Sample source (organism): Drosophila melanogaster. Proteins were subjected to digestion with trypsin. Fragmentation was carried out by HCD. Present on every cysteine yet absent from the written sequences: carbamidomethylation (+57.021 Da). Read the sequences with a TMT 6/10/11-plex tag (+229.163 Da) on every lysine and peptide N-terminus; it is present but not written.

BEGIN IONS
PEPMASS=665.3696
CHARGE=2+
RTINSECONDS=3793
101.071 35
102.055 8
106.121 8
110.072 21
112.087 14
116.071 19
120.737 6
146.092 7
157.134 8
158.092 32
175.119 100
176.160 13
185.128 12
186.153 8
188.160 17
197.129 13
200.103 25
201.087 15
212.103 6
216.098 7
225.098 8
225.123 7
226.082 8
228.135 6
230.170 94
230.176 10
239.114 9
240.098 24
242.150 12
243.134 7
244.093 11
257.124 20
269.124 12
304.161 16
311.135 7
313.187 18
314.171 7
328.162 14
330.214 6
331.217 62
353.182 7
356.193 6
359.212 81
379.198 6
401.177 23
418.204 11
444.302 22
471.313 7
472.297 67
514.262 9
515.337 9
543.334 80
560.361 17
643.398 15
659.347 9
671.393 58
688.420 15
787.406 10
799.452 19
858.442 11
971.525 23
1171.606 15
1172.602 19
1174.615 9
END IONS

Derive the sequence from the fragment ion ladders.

The uncharged mass of the precursor at m/z 665.3696 (2+) is 1328.725 Da.

Reading from the C-terminal end, the y series starts at water plus a proton (19.018):
y1 175.119: +156.101 = R
y2 304.161: +129.042 = E
y3 418.204: +114.043 = N
y5 659.347: +241.143 = tentatively L/I + Q, order unknown
y6 787.406: +128.059 = Q
y7 858.442: +71.036 = A
y8 971.525: +113.083 = L/I
MH+ - last y ion: 358.21 = E with the terminal +229.16

The b-ion series, read from the N-terminus, with a start of 1.007 (one proton):
b1 359.212: +358.205 = E with the terminal +229.16
b2 472.297: +113.085 = L/I
b3 543.334: +71.037 = A
b4 671.393: +128.059 = Q
b5 799.452: +128.059 = Q

Between the cleavages of b 799.452 and y 418.204, by the precursor mass: 113.08 = L/I

Peptide match ELAQQLNER; calc. mass 1328.725 Da. Note that the steps do not separate L from I.

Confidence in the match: 99%
Fragment matches:
101.07,immonium Q
102.06,immonium E
112.09,immonium R-NH3
157.13,int LA-CO
158.09,y1-NH3
175.12,y1
185.13,int LA
200.10,int AQ
216.10,int NE-CO
226.08,int NE-H2O
228.14,int LN
230.17,whole tag
242.15,int QL
244.09,int NE
257.12,int QQ
304.16,y2
313.19,int LAQ
328.16,int AQQ
331.22,a1
356.19,int QLN
359.21,b1
401.18,y3-NH3
418.20,y3
444.30,a2
472.30,b2
514.26,y4-NH3
515.34,a3
543.33,b3
643.40,a4
659.35,y5
671.39,b4
787.41,y6
799.45,b5
858.44,y7
971.53,y8